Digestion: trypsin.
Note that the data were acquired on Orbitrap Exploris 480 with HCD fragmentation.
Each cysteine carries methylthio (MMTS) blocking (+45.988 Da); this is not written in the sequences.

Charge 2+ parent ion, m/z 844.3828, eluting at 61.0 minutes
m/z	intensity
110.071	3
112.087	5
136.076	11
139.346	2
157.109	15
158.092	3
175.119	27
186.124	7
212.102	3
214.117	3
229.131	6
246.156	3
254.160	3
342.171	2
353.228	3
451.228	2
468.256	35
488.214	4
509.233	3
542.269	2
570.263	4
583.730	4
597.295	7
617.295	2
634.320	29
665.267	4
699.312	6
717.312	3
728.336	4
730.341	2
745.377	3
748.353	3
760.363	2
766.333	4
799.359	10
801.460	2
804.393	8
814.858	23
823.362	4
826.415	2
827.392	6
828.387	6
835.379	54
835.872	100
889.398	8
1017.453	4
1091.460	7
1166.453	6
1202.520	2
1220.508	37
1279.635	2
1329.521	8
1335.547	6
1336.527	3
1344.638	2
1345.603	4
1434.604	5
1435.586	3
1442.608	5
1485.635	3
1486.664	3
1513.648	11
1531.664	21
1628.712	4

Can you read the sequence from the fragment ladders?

The neutral mass of the precursor (m/z 844.3828, 2+) is 1686.751 Da.

Start at 19.018 (water plus a proton) and follow the y series from the C-terminus:
y1 175.119: +156.101 = R
y2 246.156: +71.037 = A
y? 799.359: +553.203 = an unassigned stretch
y? 1091.460: +292.101 = a gap that fits E + Y (order open)
y? 1220.508: +129.048 = E
y? 1335.547: +115.039 = D
y? 1434.604: +99.057 = V
y? 1531.664: +97.060 = P
Subtract the last y ion from the whole peptide (MH+): 156.09 = R

From a start of one proton (1.007), the b ions read from the N-terminal end:
b2 254.160: +253.153 = a gap that fits P + R (order open)
b3 353.228: +99.068 = V
b4 468.256: +115.028 = D
b5 597.295: +129.039 = E
b6 760.363: +163.068 = Y
b7 889.398: +129.035 = E
b8 1017.453: +128.055 = Q
b9 1166.453: +149.000 = C(+45.99)
b10 1329.521: +163.068 = Y
b11 1442.608: +113.087 = L/I
b12 1513.648: +71.040 = A
What is left from the last b ion to MH+ less water: 156.10 = R

We match the spectrum to RPVDEYEQCYLAR, calculated mass 1686.749 Da. The steps do not tell L from I, so the letters chosen there are not shown by the ladders.

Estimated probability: 99%
Identified fragments: 112.087 [Imm-R-NH3], 136.076 [Imm-Y], 157.109 [y1-H2O], 158.092 [y1-NH3], 175.119 [y1], 229.131 [y2-NH3], 246.156 [y2], 254.160 [b2], 353.228 [b3], 451.228 [b4-NH3], 468.256 [b4], 509.233 [b8++], 583.730 [b9++], 597.295 [b5], 665.267 [b10++], 760.363 [b6], 766.333 [y12++], 799.359 [y6], 835.379 [precursor-H2O++], 835.872 [precursor-NH3++], 889.398 [b7], 1017.453 [b8], 1091.460 [y8], 1166.453 [b9], 1220.508 [y9], 1329.521 [b10], 1335.547 [y10], 1434.604 [y11], 1442.608 [b11], 1513.648 [b12], 1531.664 [y12]